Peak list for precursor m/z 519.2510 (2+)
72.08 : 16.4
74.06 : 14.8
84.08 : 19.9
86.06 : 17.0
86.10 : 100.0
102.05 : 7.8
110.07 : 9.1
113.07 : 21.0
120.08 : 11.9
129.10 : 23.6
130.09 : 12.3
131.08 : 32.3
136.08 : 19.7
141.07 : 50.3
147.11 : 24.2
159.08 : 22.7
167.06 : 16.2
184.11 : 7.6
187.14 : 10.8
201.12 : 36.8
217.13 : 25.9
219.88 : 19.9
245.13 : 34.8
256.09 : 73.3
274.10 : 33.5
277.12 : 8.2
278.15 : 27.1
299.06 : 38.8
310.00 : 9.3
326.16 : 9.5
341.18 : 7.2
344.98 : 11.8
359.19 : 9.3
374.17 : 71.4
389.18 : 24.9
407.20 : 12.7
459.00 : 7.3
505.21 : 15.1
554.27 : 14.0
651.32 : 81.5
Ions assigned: 147.11 is y(1), 278.15 is y(2), 407.20 is y(3), 554.27 is y(4), 651.32 is y(5), 326.16 is y(5)^2, 159.08 is b(2), 274.10 is b(3), 129.10 is y(1)-H2O, 130.09 is y(1)-NH3, 389.18 is y(3)-H2O, 141.07 is b(2)-H2O, 256.09 is b(3)-H2O, 131.08 is a(2), 217.13 is int. PF-CO, 245.13 is int. PF, 277.12 is int. FE, 374.17 is int. PFE, 505.21 is int. PFEM, 74.06 is imm T, 84.08 is imm K-NH3, 86.10 is imm L/I, 102.05 is imm E, 120.08 is imm F
Leading candidate: GTDIPFEMK (near certain, 99%)
Molecular formula: C46H72N10O15S | Theoretical neutral mass: 1036.4899 Da | Mass error: -2.4 ppm | Bonds covered: 7 of 8 | Source protein: Elongation factor 1-gamma, putative (PF3D7_1338300, A0A5K1K967) | Position in protein: 357-365 | Neutral mass: 1036.487 Da | Order taken from the database: G1-T2

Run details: The specimen is from Plasmodium falciparum 3D7. Interaction partners of the Plasmodium falciparum RING-box protein Rbx1 were identified by Myc-Trap immunoprecipitation from parasites episomally expressing myc-tagged PfRbx1. Wild type D10 parasites processed the same way served as the control, with three experiments each. Experimental condition: genotype: episomal PfRbx1-myc expression; treatment: Myc-Trap immunoprecipitation; extract: anti-Myc immunoprecipitate eluate. The protease here was trypsin. Fragmentation by HCD; spectra measured on Q Exactive HF.